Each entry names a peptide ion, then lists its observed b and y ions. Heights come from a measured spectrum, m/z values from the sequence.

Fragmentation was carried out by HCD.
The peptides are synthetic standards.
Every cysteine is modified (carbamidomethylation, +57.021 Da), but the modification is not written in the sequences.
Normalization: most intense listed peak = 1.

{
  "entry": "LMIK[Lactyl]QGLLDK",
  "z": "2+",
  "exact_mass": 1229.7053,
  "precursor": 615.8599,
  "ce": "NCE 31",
  "mzs": [147.113,245.132,262.140,358.216,375.224,428.752,437.256,485.294,488.308,493.798,545.329,558.332,559.318,673.388,686.391,743.412,856.496,873.504,986.588,1117.629],
  "intensities": [0.25,1.00,0.36,0.07,0.26,0.01,0.10,0.05,0.08,0.36,0.40,0.04,0.07,0.39,0.01,0.06,0.03,0.85,0.89,0.20],
  "ion": ["y1+","b2+","y2+","b3+","y3+","b7++","y7++","b8++","y4+","y8++","y5+","b4+","y9++","y6+","b5+","b6+","b7+","y7+","y8+","y9+"]
}

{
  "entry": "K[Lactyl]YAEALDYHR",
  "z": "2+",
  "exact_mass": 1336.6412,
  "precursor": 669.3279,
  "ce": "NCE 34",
  "mzs": [175.119,312.178,364.187,435.224,475.241,590.268,703.352,774.389,903.432,974.469,1137.532],
  "intensities": [0.39,0.10,0.17,0.18,0.33,0.17,0.17,0.33,0.29,1.00,0.35],
  "ion": ["y1+","y2+","b2+","b3+","y3+","y4+","y5+","y6+","y7+","y8+","y9+"]
}

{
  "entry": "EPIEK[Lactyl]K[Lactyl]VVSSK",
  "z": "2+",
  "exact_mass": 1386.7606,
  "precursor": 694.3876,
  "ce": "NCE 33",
  "mzs": [147.113,227.103,234.145,260.160,321.177,340.187,420.245,519.314,629.866,719.430,919.546,1048.589,1161.672],
  "intensities": [1.00,0.11,0.12,0.03,0.58,0.06,0.28,0.23,0.06,0.34,0.27,0.32,0.12],
  "ion": ["y1+","b2+","y2+","y5++","y3+","b3+","y4+","y5+","y10++","y6+","y7+","y8+","y9+"]
}

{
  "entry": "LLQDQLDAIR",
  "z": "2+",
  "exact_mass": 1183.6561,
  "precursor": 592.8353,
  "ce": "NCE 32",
  "mzs": [175.119,227.175,288.203,294.179,355.234,358.208,359.240,470.261,474.267,479.751,536.293,587.351,598.320,711.404,715.410,830.437,897.468,958.495,1071.579],
  "intensities": [0.48,0.55,0.13,0.46,0.10,0.03,0.49,0.11,0.60,0.11,0.12,0.37,0.02,0.01,0.46,0.85,0.01,1.00,0.08],
  "ion": ["y1+","b2+","y2+","y5++","b3+","y6++","y3+","b4+","y4+","y8++","y9++","y5+","b5+","b6+","y6+","y7+","b8+","y8+","y9+"]
}

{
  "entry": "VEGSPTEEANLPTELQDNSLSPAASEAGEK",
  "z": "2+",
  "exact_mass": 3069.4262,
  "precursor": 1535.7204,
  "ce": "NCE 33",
  "mzs": [333.177,404.214,533.257,620.289,859.416,946.448,1260.607],
  "intensities": [0.18,0.35,0.22,0.26,1.00,0.50,0.23],
  "ion": ["y3+","y4+","y5+","y6+","y9+","y10+","y13+"]
}